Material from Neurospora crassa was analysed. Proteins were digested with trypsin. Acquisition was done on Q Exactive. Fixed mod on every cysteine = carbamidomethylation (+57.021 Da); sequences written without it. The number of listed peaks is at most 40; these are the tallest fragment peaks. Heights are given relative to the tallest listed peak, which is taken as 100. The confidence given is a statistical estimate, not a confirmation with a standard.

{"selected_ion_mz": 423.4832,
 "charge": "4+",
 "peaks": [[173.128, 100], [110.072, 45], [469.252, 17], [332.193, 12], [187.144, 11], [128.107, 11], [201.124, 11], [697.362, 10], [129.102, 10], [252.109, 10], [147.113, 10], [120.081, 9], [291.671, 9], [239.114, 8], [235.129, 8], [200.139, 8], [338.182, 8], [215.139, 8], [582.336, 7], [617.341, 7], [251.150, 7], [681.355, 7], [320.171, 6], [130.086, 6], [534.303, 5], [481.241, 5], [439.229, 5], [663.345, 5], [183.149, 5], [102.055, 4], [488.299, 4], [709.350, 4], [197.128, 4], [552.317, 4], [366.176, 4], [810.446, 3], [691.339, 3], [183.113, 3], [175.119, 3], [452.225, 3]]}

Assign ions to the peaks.
173.128 → a2
110.072 → imm(H)
469.252 → y4
332.193 → y3
187.144 → internal TL-CO
201.124 → b2
697.362 → y6
129.102 → y1-H2O
252.109 → internal HN
147.113 → y1
291.671 → y5++
239.114 → internal HT
235.129 → y4++
200.139 → y2-H2O
338.182 → internal SLH
215.139 → internal TL
582.336 → y5
251.150 → internal LH
320.171 → internal SLH-H2O
130.086 → y1-NH3
481.241 → internal HTLE
439.229 → internal SLHT
102.055 → imm(E)
197.128 → internal TL-H2O
366.176 → internal DIH
810.446 → y7
183.113 → b2-H2O
452.225 → y4-NH3

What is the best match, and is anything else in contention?
SISLHTLEIDIHNAK
Confidence: almost certain, 99%

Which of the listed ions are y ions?
y1, y3, y4, y5, y6 and y7.

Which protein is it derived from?
Aminopeptidase (NCU09228, Q7S394), residues 153 to 167.

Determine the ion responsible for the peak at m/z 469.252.
At m/z 469.252 the ion is y4, which denotes the last 4 residues (HNAK), charge 1+.

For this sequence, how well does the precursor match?
The theoretical value, m/z 423.4835, yields a relative error of -0.8 ppm.